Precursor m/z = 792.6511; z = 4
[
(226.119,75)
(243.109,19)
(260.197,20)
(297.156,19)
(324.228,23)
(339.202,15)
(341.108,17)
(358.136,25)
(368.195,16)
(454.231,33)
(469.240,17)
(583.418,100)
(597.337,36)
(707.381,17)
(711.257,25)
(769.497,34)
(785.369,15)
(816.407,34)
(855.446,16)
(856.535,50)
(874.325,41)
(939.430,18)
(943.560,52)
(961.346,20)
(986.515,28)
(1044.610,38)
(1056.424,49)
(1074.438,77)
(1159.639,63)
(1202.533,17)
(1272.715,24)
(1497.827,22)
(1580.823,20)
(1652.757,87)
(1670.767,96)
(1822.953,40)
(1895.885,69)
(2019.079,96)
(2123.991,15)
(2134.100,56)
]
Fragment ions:
583.418	y(5)
1670.767	b(15)
1652.757	b(15)-18
1074.438	b(9)
226.119	internal PQ
1895.885	b(17)
1159.639	y(10)
943.560	y(8)
856.535	y(7)
1056.424	b(9)-18
874.325	b(7)
1044.610	y(9)
769.497	y(6)
454.231	internal PQLD
711.257	b(6)
1272.715	y(11)
324.228	internal PLL
1497.827	y(13)
260.197	y(2)
961.346	b(8)
297.156	internal PQA
939.430	b(17)-18^2
1202.533	b(10)
469.240	internal PQAAT
368.195	internal PQAA
339.202	internal PQL
785.369	b(14)^2
2123.991	b(19)
First choice: HGEEEEYSIKPQAATPQLDTSSWPLLLK (99%)
PTMs: none | Calculated monoisotopic mass: 3166.5823 Da | Precursor mass error: -2.2 ppm | Explained intensity: 74% | Bonds covered: 15 of 27 | Residues whose order the peaks leave open: H1-E6, P11-A14, P16-Q17, P24-L26, L27-K28

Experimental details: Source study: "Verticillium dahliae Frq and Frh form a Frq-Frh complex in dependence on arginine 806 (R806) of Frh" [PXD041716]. The sample under study is from Verticillium dahliae JR2. Conditions of this sample: strain: JR2; material: mycelium; medium: simulated xylem medium; time: 2 days; extract: GFP pull-down eluate. Enzyme used for proteolysis: trypsin. Instrument = Q Exactive HF. Fragments with a clear isotope pattern were recalculated as singly charged ions.